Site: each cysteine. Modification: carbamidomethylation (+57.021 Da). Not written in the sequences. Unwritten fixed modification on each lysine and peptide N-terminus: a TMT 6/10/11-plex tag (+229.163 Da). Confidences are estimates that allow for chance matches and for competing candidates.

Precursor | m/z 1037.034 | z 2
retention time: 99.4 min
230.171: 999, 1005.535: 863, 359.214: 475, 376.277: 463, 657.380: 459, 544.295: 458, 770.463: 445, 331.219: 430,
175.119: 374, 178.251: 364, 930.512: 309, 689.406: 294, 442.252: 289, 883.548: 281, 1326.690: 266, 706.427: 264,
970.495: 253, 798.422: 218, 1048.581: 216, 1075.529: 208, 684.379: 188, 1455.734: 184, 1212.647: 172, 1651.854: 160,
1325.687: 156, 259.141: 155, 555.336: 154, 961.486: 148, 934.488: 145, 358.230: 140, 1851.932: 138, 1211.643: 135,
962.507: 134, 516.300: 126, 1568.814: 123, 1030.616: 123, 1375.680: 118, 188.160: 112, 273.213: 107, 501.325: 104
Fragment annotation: 175.12 y1 | 230.17 intact tag | 259.14 y2-NH3 | 331.22 a1 | 359.21 b1 | 442.25 b2-CH4SO | 555.34 b3-CH4SO | 684.38 b4-CH4SO | 689.41 y6-NH3 | 706.43 y6 | 798.42 b5-CH4SO | 961.49 b6-CH4SO | 1048.58 y10 | 1075.53 b8-CH4SO | 1211.64 y11 | 1212.65 y11+i | 1325.69 y12
Proposed sequence: EM[Oxidation]LENYGGVEAVFITR (confidence 0.90)
PTMs: oxidation on M2 | Matched intensity: 45% | Bonds covered: 6 of 15 | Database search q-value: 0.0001 | Measured neutral mass: 2072.053 Da | Residues the ladder does not order: M2-E4, G7-E10, A11-T15

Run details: Origin (species): Desulfitobacterium hafniense DCB-2. Experimental condition: strain: DCB-2; material: cells; extract: OFF-Gel peptide fraction; fraction: 01. Protein cleavage by trypsin. Instrument: Orbitrap Fusion Lumos; fragmentation: HCD.